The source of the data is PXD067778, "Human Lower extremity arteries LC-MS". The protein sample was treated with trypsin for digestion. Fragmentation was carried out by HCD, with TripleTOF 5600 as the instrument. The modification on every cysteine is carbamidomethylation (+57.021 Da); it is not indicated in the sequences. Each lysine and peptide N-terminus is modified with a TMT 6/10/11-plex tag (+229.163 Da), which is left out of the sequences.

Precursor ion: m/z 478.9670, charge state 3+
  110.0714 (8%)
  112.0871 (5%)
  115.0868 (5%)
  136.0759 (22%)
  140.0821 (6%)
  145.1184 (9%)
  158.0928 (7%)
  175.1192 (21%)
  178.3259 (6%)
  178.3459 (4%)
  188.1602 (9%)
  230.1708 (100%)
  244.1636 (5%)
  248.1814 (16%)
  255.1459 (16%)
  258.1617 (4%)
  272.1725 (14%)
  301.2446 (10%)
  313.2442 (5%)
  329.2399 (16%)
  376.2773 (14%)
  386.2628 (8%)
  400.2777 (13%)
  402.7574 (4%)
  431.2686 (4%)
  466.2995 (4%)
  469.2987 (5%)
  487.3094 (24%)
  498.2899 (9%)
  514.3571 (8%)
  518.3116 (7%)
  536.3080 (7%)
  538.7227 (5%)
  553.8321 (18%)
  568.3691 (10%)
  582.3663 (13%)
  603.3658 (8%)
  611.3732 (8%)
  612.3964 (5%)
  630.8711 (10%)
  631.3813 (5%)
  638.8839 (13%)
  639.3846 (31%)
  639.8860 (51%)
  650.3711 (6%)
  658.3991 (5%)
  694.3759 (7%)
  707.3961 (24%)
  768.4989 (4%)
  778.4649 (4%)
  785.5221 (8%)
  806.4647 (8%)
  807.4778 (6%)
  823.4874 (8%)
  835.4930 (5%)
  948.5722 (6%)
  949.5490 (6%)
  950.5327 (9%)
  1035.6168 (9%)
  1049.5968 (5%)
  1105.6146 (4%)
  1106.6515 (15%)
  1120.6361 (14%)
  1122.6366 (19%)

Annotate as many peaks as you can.
175.1192 -> y1 +R; 272.1725 -> y2 +P; 785.5221 -> y5 +GVK; 1035.6168 -> y7 +SY; 518.3116 -> y7++; 1106.6515 -> y8 +A; 553.8321 -> y8++; 329.2399 -> b1 +V; 400.2777 -> b2 +A; 487.3094 -> b3 +S; 650.3711 -> b4 +Y; 707.3961 -> b5 +G; 806.4647 -> b6 +V; 582.3663 -> b7++ +K; 158.0928 -> y1-NH3; 255.1459 -> y2-NH3; 768.4989 -> y5-NH3; 469.2987 -> b3-H2O; 301.2446 -> a1; 778.4649 -> a6; 514.3571 -> internal-GVK; 112.0871 -> imm(R-NH3); 136.0759 -> imm(Y); 230.1708 -> whole tag

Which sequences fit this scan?
  VASYGVKPR, 99%